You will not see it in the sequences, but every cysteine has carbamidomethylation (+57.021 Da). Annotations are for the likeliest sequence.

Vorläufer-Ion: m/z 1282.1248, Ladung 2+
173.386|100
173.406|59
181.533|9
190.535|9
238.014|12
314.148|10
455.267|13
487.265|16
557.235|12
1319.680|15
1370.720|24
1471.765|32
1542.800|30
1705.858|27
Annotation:
- 314.148: b3
- 487.265: y4
- 557.235: b6
- 1370.720: y12
- 1471.765: y13
- 1542.800: y14
- 1705.858: y15
Ranking: {"NAQAGDLSTYATSPIWSVVDGPWK": 0.90}
Theoretical neutral mass: 2562.2391 Da | Precursor mass error: -1.6 ppm | Measured neutral mass: 2562.235 Da | Termini: one end was not made by the enzyme

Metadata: The analysed material came from Ferrimicrobium acidiphilum DSM 19497. Recorded for this sample: run type: fraction series; strain: DSM 19497; material: cells; fraction: basic reverse phase fraction 03. Proteins were cut into peptides with trypsin. MS instrument: Orbitrap Fusion | fragmentation: HCD.